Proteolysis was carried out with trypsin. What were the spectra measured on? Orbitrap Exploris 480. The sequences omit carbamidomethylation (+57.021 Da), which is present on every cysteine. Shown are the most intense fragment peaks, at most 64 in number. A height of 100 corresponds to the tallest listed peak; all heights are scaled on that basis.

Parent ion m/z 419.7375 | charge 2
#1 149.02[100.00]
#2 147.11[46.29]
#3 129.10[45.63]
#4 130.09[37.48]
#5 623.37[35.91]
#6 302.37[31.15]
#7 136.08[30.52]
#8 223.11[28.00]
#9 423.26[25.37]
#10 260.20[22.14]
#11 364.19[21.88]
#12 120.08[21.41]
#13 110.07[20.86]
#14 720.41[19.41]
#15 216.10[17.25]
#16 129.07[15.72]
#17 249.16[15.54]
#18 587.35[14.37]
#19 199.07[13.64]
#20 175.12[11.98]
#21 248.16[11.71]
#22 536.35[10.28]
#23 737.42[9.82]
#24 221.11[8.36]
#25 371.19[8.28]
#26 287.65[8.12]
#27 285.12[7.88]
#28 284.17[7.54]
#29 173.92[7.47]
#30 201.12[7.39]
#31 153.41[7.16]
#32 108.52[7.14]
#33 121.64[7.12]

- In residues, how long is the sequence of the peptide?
  A total of 7 residues.

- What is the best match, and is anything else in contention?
  #1 TNSLYLK, firm, 99%

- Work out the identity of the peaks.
  m/z 147.11: y1
m/z 260.20: y2
m/z 423.26: y3
m/z 536.35: y4
m/z 623.37: y5
m/z 737.42: y6
m/z 216.10: b2
m/z 129.10: y1-H2O
m/z 130.09: y1-NH3
m/z 720.41: y6-NH3
m/z 199.07: b2-NH3
m/z 285.12: b3-H2O
m/z 201.12: internal SL
m/z 364.19: internal SLY
m/z 136.08: Imm-Y

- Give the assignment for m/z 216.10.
  m/z 216.10 is labelled b2, which refers to the first 2 residues (TN), charge 1+.

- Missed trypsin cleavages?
  None were missed.

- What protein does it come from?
  [Pyruvate dehydrogenase (acetyl-transferring)] kinase 1, mitochondrial (PKP1, P40530), residues 111 to 117.